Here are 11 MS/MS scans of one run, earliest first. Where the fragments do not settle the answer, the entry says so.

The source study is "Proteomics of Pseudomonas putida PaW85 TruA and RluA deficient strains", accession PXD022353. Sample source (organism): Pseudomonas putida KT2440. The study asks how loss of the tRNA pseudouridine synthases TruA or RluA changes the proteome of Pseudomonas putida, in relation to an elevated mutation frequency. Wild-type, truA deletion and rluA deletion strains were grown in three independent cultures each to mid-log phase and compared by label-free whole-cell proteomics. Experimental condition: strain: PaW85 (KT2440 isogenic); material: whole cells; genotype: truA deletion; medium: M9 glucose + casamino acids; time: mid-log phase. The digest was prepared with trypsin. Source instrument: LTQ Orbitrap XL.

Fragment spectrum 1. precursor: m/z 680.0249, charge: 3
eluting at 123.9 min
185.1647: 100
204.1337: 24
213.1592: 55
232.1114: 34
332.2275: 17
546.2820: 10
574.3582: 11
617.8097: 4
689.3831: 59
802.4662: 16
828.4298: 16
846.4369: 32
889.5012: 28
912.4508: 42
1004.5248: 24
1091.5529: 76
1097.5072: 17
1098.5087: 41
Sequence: LVMKDGTTVSDSLDELKGK picked at isotope +2
Confidence: medium
Other candidates: LVMKEGSTVSDSLDELKGK picked at isotope +2 - very low; LVM[Oxidation]KEGTAVSDSLDELKGK picked at isotope +2 - very low
Different peptides fit this precursor.
Fragment matches (best match):
| m/z | ion |
|---|---|
| 185.1647 | a2 |
| 1091.5529 | y10 |
| 689.3831 | y6 |
| 213.1592 | b2 |
| 912.4508 | y17²⁺ |
| 846.4369 | b8 |
| 889.5012 | y8 |
| 1004.5248 | y9 |
| 204.1337 | y2 |
| 332.2275 | y3 |
| 802.4662 | y7 |
| 828.4298 | b8-H2O |
| 574.3582 | y5 |
| 546.2820 | y10²⁺ |
| 617.8097 | b12²⁺ |

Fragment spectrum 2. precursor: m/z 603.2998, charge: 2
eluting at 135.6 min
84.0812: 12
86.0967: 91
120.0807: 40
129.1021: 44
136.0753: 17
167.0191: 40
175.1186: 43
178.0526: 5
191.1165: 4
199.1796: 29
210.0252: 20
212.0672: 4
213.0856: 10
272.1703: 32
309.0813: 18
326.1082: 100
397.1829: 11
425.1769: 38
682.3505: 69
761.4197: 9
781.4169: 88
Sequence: N[Ammonia-loss]NNVVSSIYGR
Confidence: very low
Other candidates: NN[Ammonia-loss]NVVSSIYGR - very low; NNN[Ammonia-loss]VVSSIYGR - very low
Too few site-determining ions to place the modification firmly.
Fragment matches (best match):
| m/z | ion |
|---|---|
| 326.1082 | b3 |
| 86.0967 | imm L/I |
| 781.4169 | y7 |
| 682.3505 | y6 |
| 175.1186 | y1 |
| 425.1769 | b4 |
| 309.0813 | b3-NH3 |
| 136.0753 | imm Y |
| 397.1829 | a4 |
| 212.0672 | b2 |

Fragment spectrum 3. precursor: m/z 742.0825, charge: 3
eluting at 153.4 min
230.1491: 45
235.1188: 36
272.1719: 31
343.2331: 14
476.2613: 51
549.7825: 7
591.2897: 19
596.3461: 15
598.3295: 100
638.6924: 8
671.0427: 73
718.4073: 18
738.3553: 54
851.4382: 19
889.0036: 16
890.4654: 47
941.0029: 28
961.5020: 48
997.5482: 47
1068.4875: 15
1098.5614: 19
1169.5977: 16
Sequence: TKLSNGALAVVAHAGGYEVIPR picked at isotope +1
Confidence: fairly high
Modified residues: none | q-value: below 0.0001 | Protein's organism: Pseudomonas putida
Fragment matches:
| m/z | ion |
|---|---|
| 961.5020 | y9 |
| 997.5482 | y20²⁺ |
| 890.4654 | y8 |
| 230.1491 | b2 |
| 272.1719 | y2 |
| 941.0029 | y19²⁺ |
| 1098.5614 | y10 |
| 1169.5977 | y11 |
| 596.3461 | y5-NH3 |
| 343.2331 | b3 |
| 549.7825 | y10²⁺ |

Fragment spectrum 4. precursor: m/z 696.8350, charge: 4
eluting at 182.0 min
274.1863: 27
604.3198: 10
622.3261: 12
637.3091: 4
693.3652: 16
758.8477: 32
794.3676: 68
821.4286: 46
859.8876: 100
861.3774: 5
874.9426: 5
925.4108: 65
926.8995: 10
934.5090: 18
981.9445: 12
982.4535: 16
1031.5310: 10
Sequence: AHNLSVAQLMMANEC[Carbamidomethyl]AWRPEAEVR picked at isotope +1
Confidence: fairly high
Modified residues: carbamidomethylation on C15 | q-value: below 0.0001 | Protein's organism: Pseudomonas putida
Fragment matches:
| m/z | ion |
|---|---|
| 859.8876 | y14²⁺ |
| 794.3676 | y13²⁺ |
| 925.4108 | y15²⁺ |
| 821.4286 | b8 |
| 758.8477 | y12²⁺ |
| 274.1863 | y2 |
| 934.5090 | b9 |
| 693.3652 | b7 |
| 982.4535 | y16²⁺ 13C |
| 981.9445 | y16²⁺ |
| 622.3261 | b6 |
| 604.3198 | b6-H2O |
| 637.3091 | y10²⁺ |

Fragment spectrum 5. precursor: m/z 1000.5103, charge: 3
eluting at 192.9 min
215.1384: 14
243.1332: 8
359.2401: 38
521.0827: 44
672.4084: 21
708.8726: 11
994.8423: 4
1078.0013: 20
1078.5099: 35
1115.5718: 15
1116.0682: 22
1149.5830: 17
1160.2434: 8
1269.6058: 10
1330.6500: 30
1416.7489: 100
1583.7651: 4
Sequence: ELAAEAGKPTWDWKPAVANTELFN[Deamidated]AIR
Confidence: low
Fragment matches:
| m/z | ion |
|---|---|
| 1416.7489 | y13 |
| 359.2401 | y3 |
| 1116.0682 | y19²⁺ 13C |
| 1149.5830 | y10 |
| 1115.5718 | y19²⁺ |
| 215.1384 | a2 |
| 708.8726 | y13²⁺ |
| 1269.6058 | b12 |
| 243.1332 | b2 |
| 1583.7651 | b14 |
| 994.8423 | precursor-NH3³⁺ |

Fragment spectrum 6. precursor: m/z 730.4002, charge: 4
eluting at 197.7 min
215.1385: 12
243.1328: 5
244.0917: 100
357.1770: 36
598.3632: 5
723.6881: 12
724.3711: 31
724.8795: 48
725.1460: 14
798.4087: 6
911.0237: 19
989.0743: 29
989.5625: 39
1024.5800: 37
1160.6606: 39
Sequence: DQIIEAAQAGVNGYVVKPFTAQVLKEK picked at isotope +2
Confidence: low
Fragment matches:
| m/z | ion |
|---|---|
| 244.0917 | b2 |
| 1160.6606 | y10 |
| 1024.5800 | y19²⁺ |
| 357.1770 | b3 |
| 989.0743 | y18²⁺ |
| 911.0237 | y16²⁺ |
| 215.1385 | internal-IE-CO |
| 243.1328 | internal-IE |

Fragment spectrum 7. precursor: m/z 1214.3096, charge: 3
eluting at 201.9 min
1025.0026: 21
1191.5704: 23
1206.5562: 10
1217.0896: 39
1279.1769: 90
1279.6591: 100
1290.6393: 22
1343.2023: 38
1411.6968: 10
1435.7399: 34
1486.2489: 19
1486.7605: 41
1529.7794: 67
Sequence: VLAANLSTGQGAPGEILSASKDGLVVAC[Carbamidomethyl]GDQALSLTR picked at isotope +1
Confidence: low
Fragment matches:
| m/z | ion |
|---|---|
| 1279.1769 | y25²⁺ |
| 1529.7794 | y31²⁺ |
| 1486.7605 | y30²⁺ 13C |
| 1343.2023 | y27²⁺ |
| 1435.7399 | y29²⁺ |
| 1191.5704 | y11 |
| 1290.6393 | y12 |
| 1486.2489 | y30²⁺ |

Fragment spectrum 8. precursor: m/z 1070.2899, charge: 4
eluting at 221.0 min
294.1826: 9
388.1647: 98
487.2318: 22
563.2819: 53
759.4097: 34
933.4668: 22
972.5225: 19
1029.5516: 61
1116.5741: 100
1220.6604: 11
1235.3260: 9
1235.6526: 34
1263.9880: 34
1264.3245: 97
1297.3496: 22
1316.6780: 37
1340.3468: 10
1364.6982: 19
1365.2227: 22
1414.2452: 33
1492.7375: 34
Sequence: VC[Carbamidomethyl]QVSSGQETFQVVC[Carbamidomethyl]GAPN[Deamidated]ARPGIKIPFAMIGAELPGDFK picked at isotope +1
Confidence: low
Other candidates: VC[Carbamidomethyl]QVSSGQETFQVVC[Carbamidomethyl]GAPNARPGIKIPFAMIGAELPGDFK picked at isotope +2 - very low
A deamidated peptide is hard to tell from a heavier isotope of the unmodified one.
Fragment matches (best match):
| m/z | ion |
|---|---|
| 388.1647 | b3 |
| 1264.3245 | y36³⁺ |
| 563.2819 | y5 |
| 1492.7375 | y14 |
| 1414.2452 | y27²⁺ |
| 1297.3496 | y37³⁺ |
| 933.4668 | y9 |
| 487.2318 | b4 |
| 1364.6982 | y26²⁺ |
| 1220.6604 | y23²⁺ |
| 294.1826 | y2 |

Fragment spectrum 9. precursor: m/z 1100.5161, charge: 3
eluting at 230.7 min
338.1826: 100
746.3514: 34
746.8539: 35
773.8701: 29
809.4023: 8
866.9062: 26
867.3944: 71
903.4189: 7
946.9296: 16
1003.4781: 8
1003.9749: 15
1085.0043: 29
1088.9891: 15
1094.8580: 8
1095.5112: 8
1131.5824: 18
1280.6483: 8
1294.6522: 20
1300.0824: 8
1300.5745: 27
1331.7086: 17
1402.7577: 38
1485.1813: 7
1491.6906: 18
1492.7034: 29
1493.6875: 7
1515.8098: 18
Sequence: SADLEHIRQVMHEADC[Carbamidomethyl]LYTEAEVEAAIAK
Confidence: fairly high
Modified residues: carbamidomethylation on C16 | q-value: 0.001 | Protein's organism: Pseudomonas putida
Fragment matches:
| m/z | ion |
|---|---|
| 1085.0043 | b18²⁺ |
| 773.8701 | b13²⁺ |
| 866.9062 | b15²⁺ |
| 1294.6522 | y12 |
| 1131.5824 | y11 |
| 946.9296 | b16²⁺ |
| 1003.9749 | b17²⁺ 13C |
| 1280.6483 | b11 |
| 1003.4781 | b17²⁺ |
| 1300.0824 | b22²⁺ |
| 1094.8580 | precursor-NH3³⁺ |
| 809.4023 | b14²⁺ |
| 1485.1813 | b26²⁺ |

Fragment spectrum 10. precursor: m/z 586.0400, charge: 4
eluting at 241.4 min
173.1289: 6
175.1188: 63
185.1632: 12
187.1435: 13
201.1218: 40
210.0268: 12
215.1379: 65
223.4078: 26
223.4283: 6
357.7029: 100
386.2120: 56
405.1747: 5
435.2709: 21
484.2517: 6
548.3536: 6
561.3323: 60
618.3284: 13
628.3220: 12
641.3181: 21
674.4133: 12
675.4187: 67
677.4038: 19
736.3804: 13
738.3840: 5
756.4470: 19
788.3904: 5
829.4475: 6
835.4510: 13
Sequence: QFEYPVFFDVTHALQMPGGR picked at isotope +2
Confidence: medium
Fragment matches:
| m/z | ion |
|---|---|
| 175.1188 | y1 |
| 386.2120 | y4 |
| 641.3181 | y12²⁺ |
| 829.4475 | y8 |
| 788.3904 | y14²⁺ |
| 405.1747 | b3 |

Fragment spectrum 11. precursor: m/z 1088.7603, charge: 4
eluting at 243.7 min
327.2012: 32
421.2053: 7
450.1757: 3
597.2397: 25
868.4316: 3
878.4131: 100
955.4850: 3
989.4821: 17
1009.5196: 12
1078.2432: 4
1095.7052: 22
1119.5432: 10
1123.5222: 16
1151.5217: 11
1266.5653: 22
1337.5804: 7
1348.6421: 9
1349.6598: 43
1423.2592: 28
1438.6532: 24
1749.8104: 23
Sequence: VVADADPTVVAEADASWTRQPGIAC[Carbamidomethyl]TVMTADC[Carbamidomethyl]LPALFC[Carbamidomethyl]DR picked at isotope +2
Confidence: low
Other candidates: VVADADPTVVAEADASWTRQ[Deamidated]PGIAC[Carbamidomethyl]TVMTADC[Carbamidomethyl]LPALFC[Carbamidomethyl]DR picked at isotope +1 - very low
A deamidated peptide is hard to tell from a heavier isotope of the unmodified one.
Fragment matches (best match):
| m/z | ion |
|---|---|
| 878.4131 | y7 |
| 597.2397 | y4 |
| 1438.6532 | y12 |
| 1266.5653 | y10 |
| 1151.5217 | y9 |
| 1337.5804 | y11 |
| 450.1757 | y3 |
| 868.4316 | b9 |